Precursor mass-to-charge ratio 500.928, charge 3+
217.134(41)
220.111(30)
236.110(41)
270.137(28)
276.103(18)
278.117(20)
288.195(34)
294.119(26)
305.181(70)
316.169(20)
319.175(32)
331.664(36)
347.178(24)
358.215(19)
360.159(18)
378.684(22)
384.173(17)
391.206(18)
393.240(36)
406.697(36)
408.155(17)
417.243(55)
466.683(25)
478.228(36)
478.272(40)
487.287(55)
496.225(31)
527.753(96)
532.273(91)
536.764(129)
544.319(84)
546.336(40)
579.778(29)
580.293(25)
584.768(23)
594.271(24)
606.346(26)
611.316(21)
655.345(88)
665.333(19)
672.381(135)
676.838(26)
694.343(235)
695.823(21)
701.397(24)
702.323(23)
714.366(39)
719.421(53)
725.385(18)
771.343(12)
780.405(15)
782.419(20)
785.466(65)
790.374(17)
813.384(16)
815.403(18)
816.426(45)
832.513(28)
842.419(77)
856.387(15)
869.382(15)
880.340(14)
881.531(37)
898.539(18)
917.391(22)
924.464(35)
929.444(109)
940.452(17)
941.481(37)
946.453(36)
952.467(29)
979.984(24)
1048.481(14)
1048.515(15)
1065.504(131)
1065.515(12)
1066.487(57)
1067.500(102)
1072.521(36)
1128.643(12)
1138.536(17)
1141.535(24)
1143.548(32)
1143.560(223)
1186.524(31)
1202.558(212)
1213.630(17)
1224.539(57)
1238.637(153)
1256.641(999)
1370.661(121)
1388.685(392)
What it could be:
1) IMIAMLDRDHTGK	99%
Modifications: none
Molecular formula: C63H109N19O19S2
Matched intensity: 41%
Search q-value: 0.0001
Source protein: Grancalcin (GCA, P28676)
Protein positions: 96-108
Protein's organism: Homo sapiens
Order taken from the database: L6-H10, T11-K13
Peak identities:
y11	1256.641
y12^2+	694.343
y10	1143.560
y11-H2O	1238.637
y9^2+	536.764
y12-NH3	1370.661
y9-H2O^2+	527.753
y3	305.181
a2	217.134
y8	941.481
y9	1072.521
y8-NH3	924.464
internal-MIA	316.169
b3	358.215
internal-MLD	360.159

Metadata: Material from Homo sapiens was analysed. Enzymatic digestion was performed using trypsin. Spectra from timsTOF Pro. These are deconvoluted peaks, so an ion of higher charge, the precursor included, can appear at its 1+ m/z.